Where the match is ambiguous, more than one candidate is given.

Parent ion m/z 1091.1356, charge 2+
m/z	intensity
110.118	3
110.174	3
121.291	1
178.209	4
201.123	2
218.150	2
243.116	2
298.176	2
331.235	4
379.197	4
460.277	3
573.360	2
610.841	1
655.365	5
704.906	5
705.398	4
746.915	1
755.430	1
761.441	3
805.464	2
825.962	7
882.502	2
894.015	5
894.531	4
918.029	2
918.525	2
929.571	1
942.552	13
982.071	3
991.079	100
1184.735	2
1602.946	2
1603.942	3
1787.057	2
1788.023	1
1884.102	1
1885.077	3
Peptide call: SLPPPSPAHLAALSVAVIELAK
Confidence: 99%
Theoretical neutral mass: 2180.2569 Da
Precursor mass error: -0.1 ppm
Intensity explained: 75%
Backbone bonds with an ion: 11 of 21
Precursor neutral mass: 2180.257 Da
Order not shown by the fragments: S1-L2, P5-S6, P7-L10, A11-L13, S14-A16, A21-K22
Labelled peaks:
110.118	3	?
110.174	3	?
121.291	1	?
178.209	4	?
201.123	2	b2
218.150	2	y2
243.116	2	?
298.176	2	b3
331.235	4	y3
379.197	4	int. PPPS
460.277	3	y4
573.360	2	y5
610.841	1	?
655.365	5	?
704.906	5	?
705.398	4	?
746.915	1	?
755.430	1	b16(2+)
761.441	3	?
805.464	2	?
825.962	7	?
882.502	2	?
894.015	5	y18(2+)
894.531	4	y18(2+) iso1
918.029	2	?
918.525	2	?
929.571	1	y9
942.552	13	y19(2+)
982.071	3	y20-18(2+)
991.079	100	y20(2+)
1184.735	2	y12
1602.946	2	y16
1603.942	3	y16 iso1
1787.057	2	y18
1788.023	1	?
1884.102	1	y19
1885.077	3	?

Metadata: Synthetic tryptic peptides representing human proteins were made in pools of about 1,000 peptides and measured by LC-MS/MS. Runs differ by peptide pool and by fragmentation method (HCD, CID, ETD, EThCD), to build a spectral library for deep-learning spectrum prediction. Sample conditions: run type: standard; material: synthetic tryptic peptide pool. Spectra were acquired by HCD fragmentation; the instrument was Orbitrap Fusion ETD. No biological sample was used; the peptides were synthesised.